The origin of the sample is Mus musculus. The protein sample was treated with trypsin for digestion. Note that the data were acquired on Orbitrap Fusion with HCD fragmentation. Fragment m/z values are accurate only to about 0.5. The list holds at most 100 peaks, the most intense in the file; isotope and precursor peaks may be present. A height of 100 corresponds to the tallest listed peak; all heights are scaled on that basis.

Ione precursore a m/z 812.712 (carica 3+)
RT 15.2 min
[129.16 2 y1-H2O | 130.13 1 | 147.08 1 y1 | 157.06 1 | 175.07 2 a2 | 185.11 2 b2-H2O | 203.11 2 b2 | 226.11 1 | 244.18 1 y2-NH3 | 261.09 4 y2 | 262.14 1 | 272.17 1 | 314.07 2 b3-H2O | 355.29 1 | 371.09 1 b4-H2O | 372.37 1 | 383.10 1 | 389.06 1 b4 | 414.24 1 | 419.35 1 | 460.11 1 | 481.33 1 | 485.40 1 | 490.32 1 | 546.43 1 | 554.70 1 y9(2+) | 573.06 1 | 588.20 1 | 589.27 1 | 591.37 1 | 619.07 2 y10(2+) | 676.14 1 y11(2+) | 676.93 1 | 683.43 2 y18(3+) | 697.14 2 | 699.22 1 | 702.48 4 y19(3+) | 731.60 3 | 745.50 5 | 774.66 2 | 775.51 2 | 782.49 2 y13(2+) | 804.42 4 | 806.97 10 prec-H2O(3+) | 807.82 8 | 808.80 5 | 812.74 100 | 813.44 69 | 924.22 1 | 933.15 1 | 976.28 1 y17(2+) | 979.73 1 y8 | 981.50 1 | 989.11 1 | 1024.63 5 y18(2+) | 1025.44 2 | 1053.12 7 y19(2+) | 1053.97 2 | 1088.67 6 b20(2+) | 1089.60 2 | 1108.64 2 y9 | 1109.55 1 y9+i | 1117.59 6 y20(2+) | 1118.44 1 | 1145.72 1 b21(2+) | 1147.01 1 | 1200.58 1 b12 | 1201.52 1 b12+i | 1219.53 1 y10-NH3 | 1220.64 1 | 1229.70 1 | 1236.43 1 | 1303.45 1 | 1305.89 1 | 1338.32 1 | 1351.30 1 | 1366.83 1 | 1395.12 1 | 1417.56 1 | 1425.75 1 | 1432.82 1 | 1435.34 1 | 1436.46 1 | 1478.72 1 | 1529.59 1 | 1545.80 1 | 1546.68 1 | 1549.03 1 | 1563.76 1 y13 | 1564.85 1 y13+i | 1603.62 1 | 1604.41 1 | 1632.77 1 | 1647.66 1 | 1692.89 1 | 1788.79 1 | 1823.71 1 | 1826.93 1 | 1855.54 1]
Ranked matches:
* TTEGPSATKPDDKEQSKEMN[Deamidated]NK [85%]
* TTEGPSATKPDDKEQSKEMNN[Deamidated]K [10%]
Monoisotopic mass: 2435.1122 Da
Explained intensity: 24%
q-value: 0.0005
Organism: Mus musculus
Neutral mass: 2435.114 Da
Order not shown by the fragments: S6-K9, P10-D11, Q15-N20